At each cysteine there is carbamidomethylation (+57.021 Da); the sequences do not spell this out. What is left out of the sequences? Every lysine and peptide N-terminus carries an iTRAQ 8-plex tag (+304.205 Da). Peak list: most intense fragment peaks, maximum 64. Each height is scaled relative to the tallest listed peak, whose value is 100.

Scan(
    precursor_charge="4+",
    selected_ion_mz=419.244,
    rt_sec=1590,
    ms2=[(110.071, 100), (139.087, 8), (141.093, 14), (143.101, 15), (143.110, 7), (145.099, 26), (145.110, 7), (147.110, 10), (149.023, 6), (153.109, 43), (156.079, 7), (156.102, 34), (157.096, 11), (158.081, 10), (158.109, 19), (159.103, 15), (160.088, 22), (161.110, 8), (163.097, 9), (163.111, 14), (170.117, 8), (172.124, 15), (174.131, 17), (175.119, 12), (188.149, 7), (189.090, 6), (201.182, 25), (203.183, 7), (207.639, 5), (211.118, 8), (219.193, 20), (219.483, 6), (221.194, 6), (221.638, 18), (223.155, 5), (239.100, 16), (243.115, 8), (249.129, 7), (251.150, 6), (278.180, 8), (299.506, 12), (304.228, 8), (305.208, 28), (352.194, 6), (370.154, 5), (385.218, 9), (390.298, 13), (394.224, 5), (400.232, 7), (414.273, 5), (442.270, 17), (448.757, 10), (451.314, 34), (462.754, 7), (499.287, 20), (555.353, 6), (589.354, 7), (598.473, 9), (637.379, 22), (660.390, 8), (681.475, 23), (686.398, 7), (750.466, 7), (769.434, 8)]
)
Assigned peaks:
y1 +K	451.314
y3 +GE	637.379
y4 +L	750.466
b1 +H	442.270
b1²⁺	221.638
b2 +L	555.353
b2²⁺	278.180
b3 +M	686.398
b4²⁺ +T	394.224
b5²⁺ +H	462.754
b4-H2O	769.434
b4-H2O²⁺	385.218
a1	414.273
THL internal	352.194
MTH internal	370.154
immonium H	110.071
Call: HLMTHLGEK
Conf.: almost certain, 99%
PTMs: only the fixed ones; Molecular formula: C60[13C]14H124N20[15N]2O19S; Monoisotopic mass: 1672.9544 Da; Explained intensity: 30%; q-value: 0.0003; Protein match: Myosin-2 essential light chain (C7M84_005324, A0A3R7PSX2); Protein positions: 38-46; Neutral mass: 1672.947 Da; Order taken from the database: G7-E8

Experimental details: This sample is of Penaeus vannamei origin. Conditions of this sample: material: hepatopancreas; treatment: white spot syndrome virus infection; time: 12 h post infection. The sample was digested using trypsin. MS/MS acquired on Q Exactive HF.